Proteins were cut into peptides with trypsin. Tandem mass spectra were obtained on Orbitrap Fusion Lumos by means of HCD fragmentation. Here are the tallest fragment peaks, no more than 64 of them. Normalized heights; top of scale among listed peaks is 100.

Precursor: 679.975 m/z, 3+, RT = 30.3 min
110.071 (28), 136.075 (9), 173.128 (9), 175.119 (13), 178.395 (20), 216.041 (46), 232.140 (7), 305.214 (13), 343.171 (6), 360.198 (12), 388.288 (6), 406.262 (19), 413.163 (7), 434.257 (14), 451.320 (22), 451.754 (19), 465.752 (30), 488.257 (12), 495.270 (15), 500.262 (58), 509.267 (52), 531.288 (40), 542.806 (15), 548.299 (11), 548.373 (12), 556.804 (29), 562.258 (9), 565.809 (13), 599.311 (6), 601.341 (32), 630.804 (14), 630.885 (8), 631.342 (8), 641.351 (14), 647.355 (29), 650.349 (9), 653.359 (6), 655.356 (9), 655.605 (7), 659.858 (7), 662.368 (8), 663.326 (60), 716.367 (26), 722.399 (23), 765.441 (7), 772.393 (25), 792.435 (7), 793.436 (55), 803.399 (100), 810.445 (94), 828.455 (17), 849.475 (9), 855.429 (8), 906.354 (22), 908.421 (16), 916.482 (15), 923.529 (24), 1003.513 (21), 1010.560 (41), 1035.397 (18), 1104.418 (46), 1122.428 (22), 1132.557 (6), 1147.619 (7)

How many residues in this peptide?
Residue count: 14.

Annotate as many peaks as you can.
175.119 = y1 +R; 232.140 = y2 +G; 360.198 = y3 +Q; 488.257 = y4 +Q; 601.341 = y5 +L; 716.367 = y6 +D; 803.399 = y7 +S; 916.482 = y8 +I; 1003.513 = y9 +S; 1132.557 = y10 +E; 434.257 = b1 +(+304.21)-E; 548.299 = b2 +N; 663.326 = b3 +D; 906.354 = b4 +Y(+79.97); 1035.397 = b5 +E; 1122.428 = b6 +S; 343.171 = y3-NH3; 1104.418 = b6-H2O; 406.262 = a1; 136.075 = imm. Y; 216.041 = imm. Y(ph); 305.214 = tag ion

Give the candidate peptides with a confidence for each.
(+304.21)-ENDY(+79.97)ESISDLQQGR
Estimated probability: 99%

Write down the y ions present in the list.
y1, y2, y3, y4, y5, y6, y7, y8, y9 and y10.

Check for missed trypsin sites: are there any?
No missed cleavages.